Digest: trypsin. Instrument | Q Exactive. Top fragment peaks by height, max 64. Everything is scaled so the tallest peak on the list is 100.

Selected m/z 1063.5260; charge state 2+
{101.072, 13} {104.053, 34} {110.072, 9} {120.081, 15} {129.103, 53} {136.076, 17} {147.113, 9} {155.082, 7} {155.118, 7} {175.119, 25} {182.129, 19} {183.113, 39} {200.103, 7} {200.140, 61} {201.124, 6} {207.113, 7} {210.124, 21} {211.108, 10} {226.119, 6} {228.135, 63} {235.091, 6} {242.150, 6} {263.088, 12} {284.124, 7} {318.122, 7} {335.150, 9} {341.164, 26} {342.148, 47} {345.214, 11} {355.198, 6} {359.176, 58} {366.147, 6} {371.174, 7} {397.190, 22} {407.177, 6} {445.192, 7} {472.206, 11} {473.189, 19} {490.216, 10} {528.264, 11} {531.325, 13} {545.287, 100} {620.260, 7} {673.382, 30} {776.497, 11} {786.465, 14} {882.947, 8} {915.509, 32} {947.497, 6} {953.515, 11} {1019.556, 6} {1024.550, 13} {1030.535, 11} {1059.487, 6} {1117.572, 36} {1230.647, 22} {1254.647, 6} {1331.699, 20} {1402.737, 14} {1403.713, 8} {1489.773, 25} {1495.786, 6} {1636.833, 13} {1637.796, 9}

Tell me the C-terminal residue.
Arginine, i.e. R.

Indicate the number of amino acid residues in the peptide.
It contains 18 residues.

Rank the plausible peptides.
QVMMFSATLSDEIKPIC[+57.0215]R (firm)

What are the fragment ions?
y4+ (545.287), b2+ (228.135), a2+ (200.140), b3+ (359.176), b3-NH3+ (342.148), int. LS-H2O (183.113), y9+ (1117.572), immonium M (104.053), y7+ (915.509), y5+ (673.382), b3-H2O+ (341.164), y13+ (1489.773), y1+ (175.119), y10+ (1230.647), b2-H2O+ (210.124), y11+ (1331.699), b4-NH3+ (473.189), immonium F (120.081), y12+ (1402.737), y6+ (786.465), a1+ (101.072), y14+ (1636.833), int. MM (263.088), y4-NH3+ (528.264), b4-H2O+ (472.206), y8+ (1030.535), b2-NH3+ (211.108), b4+ (490.216), y2+ (335.150), int. LSDE (445.192), y2-NH3+ (318.122), int. PIC[+57.0215] (371.174), b5-NH3+ (620.260), int. MFS (366.147), int. LS (201.124)

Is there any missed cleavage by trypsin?
Missed cleavages: none.